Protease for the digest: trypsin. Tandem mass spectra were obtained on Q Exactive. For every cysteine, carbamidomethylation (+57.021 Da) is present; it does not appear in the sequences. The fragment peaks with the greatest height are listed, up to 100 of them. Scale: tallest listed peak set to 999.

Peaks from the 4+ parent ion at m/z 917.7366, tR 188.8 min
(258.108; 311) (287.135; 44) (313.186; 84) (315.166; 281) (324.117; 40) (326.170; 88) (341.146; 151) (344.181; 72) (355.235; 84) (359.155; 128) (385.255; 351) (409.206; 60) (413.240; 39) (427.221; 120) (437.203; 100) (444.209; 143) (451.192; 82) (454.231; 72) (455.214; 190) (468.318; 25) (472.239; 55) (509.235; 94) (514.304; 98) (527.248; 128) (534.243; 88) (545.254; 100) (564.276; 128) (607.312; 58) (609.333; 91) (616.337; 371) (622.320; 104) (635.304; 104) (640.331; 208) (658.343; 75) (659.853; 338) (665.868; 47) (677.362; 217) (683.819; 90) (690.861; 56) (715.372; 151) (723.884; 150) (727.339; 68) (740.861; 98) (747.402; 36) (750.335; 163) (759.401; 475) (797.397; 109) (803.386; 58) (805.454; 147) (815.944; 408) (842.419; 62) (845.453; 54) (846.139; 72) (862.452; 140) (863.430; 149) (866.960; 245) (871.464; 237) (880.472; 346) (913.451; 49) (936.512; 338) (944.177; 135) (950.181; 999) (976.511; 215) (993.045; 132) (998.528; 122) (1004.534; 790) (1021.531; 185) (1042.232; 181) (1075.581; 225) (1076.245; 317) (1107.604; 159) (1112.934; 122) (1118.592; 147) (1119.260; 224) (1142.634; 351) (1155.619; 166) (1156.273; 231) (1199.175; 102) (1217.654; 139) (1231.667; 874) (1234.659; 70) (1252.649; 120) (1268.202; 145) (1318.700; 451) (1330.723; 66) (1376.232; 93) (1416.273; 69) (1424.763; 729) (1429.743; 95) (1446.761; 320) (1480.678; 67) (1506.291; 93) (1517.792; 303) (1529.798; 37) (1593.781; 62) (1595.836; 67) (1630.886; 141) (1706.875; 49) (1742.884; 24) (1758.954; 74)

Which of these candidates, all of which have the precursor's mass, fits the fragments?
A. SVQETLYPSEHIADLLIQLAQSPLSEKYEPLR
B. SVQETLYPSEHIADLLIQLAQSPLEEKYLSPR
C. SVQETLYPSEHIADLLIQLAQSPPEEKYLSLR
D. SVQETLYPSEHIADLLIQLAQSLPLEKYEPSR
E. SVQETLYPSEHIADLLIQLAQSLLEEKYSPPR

A.

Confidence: firm
Peak assignments:
1231.667 y10
759.401 y13++
1318.700 y11
815.944 y14++
616.337 y10++
1142.634 y20++
385.255 y3
936.512 y16++
659.853 y11++
1446.761 y12
258.108 QE internal
1517.792 y13
315.166 b3
871.464 y15-NH3++
1075.581 y28+++
677.362 y5
640.331 b6-H2O
1021.531 y8
341.146 QET-H2O internal
715.372 y12-NH3++
723.884 y12++
1118.592 y29+++
805.454 y6
444.209 b4
1630.886 y14
527.248 b5-H2O
359.155 QET internal
564.276 PSEHI internal
427.221 PLSE internal
1199.175 y21++
545.254 b5
514.304 y4
1429.743 y12-NH3
326.170 ETL-H2O internal
313.186 QLA internal
355.235 LIQ internal
451.192 PSEH internal
658.343 b6
1758.954 y15
344.181 ETL internal
842.419 b15++
803.386 b7-H2O
472.239 QETL internal
287.135 AQS internal
413.240 IADL internal
468.318 LLIQ internal